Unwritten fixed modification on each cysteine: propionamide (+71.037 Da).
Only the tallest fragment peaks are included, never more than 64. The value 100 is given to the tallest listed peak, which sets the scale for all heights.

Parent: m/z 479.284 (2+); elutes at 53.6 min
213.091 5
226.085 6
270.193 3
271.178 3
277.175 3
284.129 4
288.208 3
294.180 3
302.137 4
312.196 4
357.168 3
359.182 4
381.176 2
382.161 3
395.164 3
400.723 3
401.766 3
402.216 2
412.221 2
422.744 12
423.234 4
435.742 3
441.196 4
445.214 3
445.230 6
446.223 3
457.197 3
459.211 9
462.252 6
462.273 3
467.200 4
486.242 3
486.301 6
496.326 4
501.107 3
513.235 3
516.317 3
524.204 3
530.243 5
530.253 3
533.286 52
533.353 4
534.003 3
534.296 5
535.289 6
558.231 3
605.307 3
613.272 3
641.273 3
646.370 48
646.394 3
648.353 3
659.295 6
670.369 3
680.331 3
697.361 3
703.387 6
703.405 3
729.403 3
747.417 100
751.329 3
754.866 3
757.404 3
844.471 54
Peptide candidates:
1. LPTLACLR [99%]
PTMs: only the fixed ones | Backbone bonds with an ion: 6 of 7 | From protein: 1-phosphatidylinositol 4,5-bisphosphate phosphodiesterase beta-1 (PLCB1, Q9NQ66) | Protein positions: 739-746
Identified fragments:
  288.21 y2
  462.25 y3
  533.29 y4
  646.37 y5
  747.42 y6
  844.47 y7
  422.74 y7++
  312.20 b3
  670.37 b6
  270.19 y2-H2O
  271.18 y2-NH3
  445.23 y3-NH3
  729.40 y6-H2O
  294.18 b3-H2O

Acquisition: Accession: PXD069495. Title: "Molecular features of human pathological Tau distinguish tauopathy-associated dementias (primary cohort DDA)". Taxonomy: Homo sapiens. Sample conditions: material: cerebral cortex; clinical group: chronic traumatic encephalopathy; extract: sarkosyl-insoluble fraction. Cleavage enzyme: trypsin. Mass spectrometer used: timsTOF Pro.